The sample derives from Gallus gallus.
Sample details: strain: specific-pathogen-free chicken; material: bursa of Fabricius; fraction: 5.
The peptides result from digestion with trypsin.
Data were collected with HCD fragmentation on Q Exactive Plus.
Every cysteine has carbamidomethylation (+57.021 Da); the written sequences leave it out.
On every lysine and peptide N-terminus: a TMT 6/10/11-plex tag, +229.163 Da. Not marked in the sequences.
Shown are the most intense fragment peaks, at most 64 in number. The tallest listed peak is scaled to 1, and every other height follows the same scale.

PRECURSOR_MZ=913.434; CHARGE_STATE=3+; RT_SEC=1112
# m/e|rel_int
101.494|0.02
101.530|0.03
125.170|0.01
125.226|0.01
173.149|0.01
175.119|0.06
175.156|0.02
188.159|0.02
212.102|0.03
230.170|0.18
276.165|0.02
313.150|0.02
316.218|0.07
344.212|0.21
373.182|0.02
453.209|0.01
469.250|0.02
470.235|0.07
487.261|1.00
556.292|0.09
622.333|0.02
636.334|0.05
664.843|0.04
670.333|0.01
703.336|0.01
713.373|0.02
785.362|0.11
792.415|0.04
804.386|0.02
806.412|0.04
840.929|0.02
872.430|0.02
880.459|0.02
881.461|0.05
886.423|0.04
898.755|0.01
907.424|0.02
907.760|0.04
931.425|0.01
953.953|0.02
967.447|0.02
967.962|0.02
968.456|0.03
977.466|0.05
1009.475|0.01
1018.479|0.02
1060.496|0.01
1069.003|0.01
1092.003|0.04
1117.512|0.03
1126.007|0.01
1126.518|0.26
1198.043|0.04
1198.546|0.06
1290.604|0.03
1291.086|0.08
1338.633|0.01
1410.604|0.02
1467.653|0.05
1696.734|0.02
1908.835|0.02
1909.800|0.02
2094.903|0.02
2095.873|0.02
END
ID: NPDNDEKGPWCYTTDPNTR (prob. 99%)
Mods: only the fixed ones; Formula: C111[13C]8H178N30[15N]2O40S; Share of listed intensity explained: 82%; Bonds covered: 15 of 18; Species: Gallus gallus; Measured neutral mass: 2737.280 Da
Fragment matches:
175.119  y1
212.102  internal PN
230.170  intact tag
276.165  y2
313.150  internal PNT
316.218  a1
344.212  b1
373.182  y3-NH3
469.250  y4-H2O
470.235  y4-NH3
487.261  y4
556.292  b3
636.334  b7²⁺
664.843  b8²⁺
670.333  b4
703.336  y6
713.373  b9²⁺
785.362  b5
804.386  y7
806.412  b10²⁺
886.423  b11²⁺
907.424  precursor-H2O³⁺
907.760  precursor-NH3³⁺
967.447  y8
967.962  b12²⁺
968.456  y14-H2O²⁺
977.466  y14²⁺
1009.475  b13-H2O²⁺
1018.479  b13²⁺
1060.496  b14-NH3²⁺
1069.003  b14²⁺
1092.003  y16²⁺
1117.512  b15-H2O²⁺
1126.518  b15²⁺
1198.043  y18²⁺
1198.546  y18²⁺ isotope
1410.604  y11